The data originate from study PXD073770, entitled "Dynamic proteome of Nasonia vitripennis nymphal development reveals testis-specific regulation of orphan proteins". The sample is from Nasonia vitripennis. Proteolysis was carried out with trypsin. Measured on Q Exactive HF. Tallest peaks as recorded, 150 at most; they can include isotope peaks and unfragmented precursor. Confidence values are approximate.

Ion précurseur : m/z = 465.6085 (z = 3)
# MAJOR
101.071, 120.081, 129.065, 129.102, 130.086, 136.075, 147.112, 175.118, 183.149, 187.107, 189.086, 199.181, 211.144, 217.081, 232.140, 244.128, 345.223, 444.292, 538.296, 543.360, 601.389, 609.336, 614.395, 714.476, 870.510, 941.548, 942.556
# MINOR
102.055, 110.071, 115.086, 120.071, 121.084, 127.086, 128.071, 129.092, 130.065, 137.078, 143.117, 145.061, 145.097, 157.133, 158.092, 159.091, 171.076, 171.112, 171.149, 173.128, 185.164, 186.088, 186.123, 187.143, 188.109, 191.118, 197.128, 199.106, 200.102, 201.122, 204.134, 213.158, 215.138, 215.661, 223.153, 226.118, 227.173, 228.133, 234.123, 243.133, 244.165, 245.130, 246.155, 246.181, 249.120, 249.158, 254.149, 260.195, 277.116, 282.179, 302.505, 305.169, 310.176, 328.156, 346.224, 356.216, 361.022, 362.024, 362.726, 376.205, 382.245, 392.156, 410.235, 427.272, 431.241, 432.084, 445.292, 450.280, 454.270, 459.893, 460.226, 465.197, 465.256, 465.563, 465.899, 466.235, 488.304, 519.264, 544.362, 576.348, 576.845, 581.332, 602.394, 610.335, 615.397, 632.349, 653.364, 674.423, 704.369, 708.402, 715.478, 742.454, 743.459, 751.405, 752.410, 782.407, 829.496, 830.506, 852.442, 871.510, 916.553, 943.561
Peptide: SGVPIAGAQAVVLGR
Certainty: 0.99
Alternatives: none close
Elemental formula: C61H107N19O18
Monoisotopic mass: 1393.8041 Da
Precursor error: -0.3 ppm
Cleavages seen: 11 of 14
Precursor neutral mass: 1393.804 Da
Order not shown by the fragments: S1-G2, P4-I5, G7-A8
Peak annotations: y1 at 175.118 | y2 at 232.140 | y3 at 345.223 | y4 at 444.292 | y5 at 543.360 | y6 at 614.395 | y7 at 742.454 | y9 at 870.510 | y10 at 941.548 | y12++ at 576.348 | b2 at 145.061 | b3 at 244.128 | b5 at 454.270 | b8 at 653.364 | y1-NH3 at 158.092 | b3-H2O at 226.118 | AGA internal at 200.102 | GVP internal at 254.149 | PIA internal at 282.179 | PIAGAQ internal at 538.296 | Q immonium at 101.071 | b3 13C at 245.130 | y3 13C at 346.224 | y4 13C at 445.292 | y5 13C at 544.362 | y12++ 13C at 576.845 | y6 13C at 615.397 | y7 13C at 743.459 | y9 13C at 871.510 | y10 13C at 942.556 | y10 13C2 at 943.561